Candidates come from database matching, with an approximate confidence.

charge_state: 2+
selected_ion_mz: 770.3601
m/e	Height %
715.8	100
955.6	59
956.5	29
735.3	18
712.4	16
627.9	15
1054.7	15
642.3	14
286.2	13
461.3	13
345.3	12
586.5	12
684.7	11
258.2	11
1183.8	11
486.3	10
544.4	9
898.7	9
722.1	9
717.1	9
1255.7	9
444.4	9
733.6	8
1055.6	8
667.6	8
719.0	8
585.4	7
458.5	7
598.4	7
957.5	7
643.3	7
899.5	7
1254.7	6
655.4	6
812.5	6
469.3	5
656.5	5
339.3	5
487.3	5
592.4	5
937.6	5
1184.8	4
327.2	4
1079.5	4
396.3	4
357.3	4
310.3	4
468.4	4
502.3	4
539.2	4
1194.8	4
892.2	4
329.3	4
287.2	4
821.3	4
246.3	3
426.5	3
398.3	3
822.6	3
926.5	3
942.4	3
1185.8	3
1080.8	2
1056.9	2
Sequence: [+57.0215]-DLAEVGEGGGHSQAR
Match confidence: medium, 65%
Also possible: D[+57.0215]LAEVGEGGGHSQAR, very low, 25%
Protein match: 182 kDa tankyrase-1-binding protein (TNKS1BP1, Q9C0C2); Location: 1237-1251; Measured neutral mass: 1538.706 Da
Interpreted peaks (first sequence): 246.3 [y2], 258.2 [a2], 286.2 [b2], 329.3 [a3], 339.3 [b3-H2O], 444.4 [y4-NH3], 458.5 [a4], 461.3 [y4], 468.4 [b4-H2O], 486.3 [b4], 585.4 [b5], 592.4 [y12²⁺], 598.4 [y5], 627.9 [y13²⁺], 642.3 [b6], 643.3 [b6 M+1], 655.4 [y6], 684.7 [y14²⁺], 712.4 [y7], 898.7 [y9], 937.6 [y10-H2O], 942.4 [b10], 955.6 [y10], 956.5 [y10 M+1], 1054.7 [y11], 1055.6 [y11 M+1], 1079.5 [b11], 1183.8 [y12], 1184.8 [y12 M+1], 1254.7 [y13]

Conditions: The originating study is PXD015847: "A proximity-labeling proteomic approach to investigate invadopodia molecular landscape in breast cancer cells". The biological material was derived from Homo sapiens. Recorded for this sample: strain: MDA-MB-231; material: cells; extract: avidin pulldown of biotinylated proteins. Proteins were subjected to digestion with trypsin. Spectra from LTQ Orbitrap Velos. Fragment tolerance: 0.5 m/z.